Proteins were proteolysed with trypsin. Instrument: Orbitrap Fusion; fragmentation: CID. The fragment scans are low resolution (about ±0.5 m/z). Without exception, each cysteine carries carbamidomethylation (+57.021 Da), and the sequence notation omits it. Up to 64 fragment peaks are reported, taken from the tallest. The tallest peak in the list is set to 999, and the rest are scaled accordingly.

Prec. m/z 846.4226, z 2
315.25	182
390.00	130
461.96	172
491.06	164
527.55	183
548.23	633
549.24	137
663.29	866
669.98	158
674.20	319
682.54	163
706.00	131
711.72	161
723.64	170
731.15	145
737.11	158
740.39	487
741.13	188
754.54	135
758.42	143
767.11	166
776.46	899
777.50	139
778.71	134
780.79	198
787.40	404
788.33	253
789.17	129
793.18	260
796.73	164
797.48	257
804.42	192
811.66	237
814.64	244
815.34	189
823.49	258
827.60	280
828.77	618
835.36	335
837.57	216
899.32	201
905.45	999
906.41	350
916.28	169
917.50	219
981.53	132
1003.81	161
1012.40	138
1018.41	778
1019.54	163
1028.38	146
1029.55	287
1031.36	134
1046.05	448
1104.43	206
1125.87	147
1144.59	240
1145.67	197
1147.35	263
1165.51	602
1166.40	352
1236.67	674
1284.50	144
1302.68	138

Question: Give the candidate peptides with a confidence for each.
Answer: ALDRAM(ox)IELDGTENK (confidence 90%)

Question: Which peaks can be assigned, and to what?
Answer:
- 548.23: y5
- 663.29: y6
- 776.46: y7
- 905.45: y8
- 1018.41: y9
- 1165.51: y10
- 1236.67: y11
- 754.54: y13(2+)
- 674.20: b6
- 787.40: b7
- 1029.55: b9
- 1144.59: b10
- 1302.68: b12
- 837.57: precursor-H2O(2+)
- 549.24: y5 M+1
- 777.50: y7 M+1
- 788.33: b7 M+1
- 906.41: y8 M+1
- 1019.54: y9 M+1
- 1145.67: b10 M+1
- 1166.40: y10 M+1

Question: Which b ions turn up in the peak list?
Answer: b6, b7, b9, b10 and b12.

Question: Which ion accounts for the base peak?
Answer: Assignment for m/z 905.45: y8, i.e. the last 8 residues (ELDGTENK), charge 1+.

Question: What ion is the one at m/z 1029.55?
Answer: The m/z 1029.55 peak is b9, meaning the first 9 residues (ALDRAMIEL), charge 1+.

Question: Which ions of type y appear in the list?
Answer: y5, y6, y7, y8, y9, y10, y11 and y13.